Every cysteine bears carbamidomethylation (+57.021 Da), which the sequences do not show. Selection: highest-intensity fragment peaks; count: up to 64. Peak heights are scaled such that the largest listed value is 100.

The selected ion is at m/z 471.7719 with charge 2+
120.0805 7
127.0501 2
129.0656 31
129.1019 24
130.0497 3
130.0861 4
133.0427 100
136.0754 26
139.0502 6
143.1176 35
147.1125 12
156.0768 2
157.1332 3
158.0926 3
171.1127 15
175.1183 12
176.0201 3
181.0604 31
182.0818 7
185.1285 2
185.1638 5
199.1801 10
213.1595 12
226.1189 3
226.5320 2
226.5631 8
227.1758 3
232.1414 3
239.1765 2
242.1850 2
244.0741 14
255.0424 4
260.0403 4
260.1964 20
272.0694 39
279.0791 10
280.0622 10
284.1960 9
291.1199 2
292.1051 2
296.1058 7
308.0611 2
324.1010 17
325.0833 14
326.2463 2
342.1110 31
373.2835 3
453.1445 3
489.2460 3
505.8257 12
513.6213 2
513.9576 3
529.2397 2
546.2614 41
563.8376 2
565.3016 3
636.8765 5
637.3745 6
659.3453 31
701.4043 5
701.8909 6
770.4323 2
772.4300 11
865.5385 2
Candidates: {"GIIIGQEGR": "firm, 99%"}
Modified residues: none
Calculated monoisotopic mass: 941.5294 Da
Mass error: -0.2 ppm
Share of listed intensity explained: 23%
Bonds covered: 5 of 8
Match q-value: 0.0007
Protein: GTPase Era (era, H9UA40)
Protein's organism: Fervidobacterium pennivorans
Precursor neutral mass: 941.529 Da
Order taken from the database: G1-I2, G5-E7
Identified fragments:
175.1183: y1
232.1414: y2
546.2614: y5
659.3453: y6
772.4300: y7
171.1127: b2
284.1960: b3
158.0926: y1-17
529.2397: y5-17
143.1176: a2

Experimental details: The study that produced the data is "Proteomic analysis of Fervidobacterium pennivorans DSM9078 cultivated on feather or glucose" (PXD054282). The sample was obtained from Fervidobacterium pennivorans DSM 9078. The study asks which enzymes the thermophilic anaerobe Fervidobacterium pennivorans DSM 9078 uses to degrade chicken feather keratin. Cells were grown with feather or glucose as the sole carbon source, and both the cellular proteome and the exoproteome were analysed by label-free shotgun proteomics. Conditions of this sample: strain: DSM 9078; genome: CP003260. The proteins were cleaved with trypsin. What were the spectra measured on? Orbitrap Exploris 480.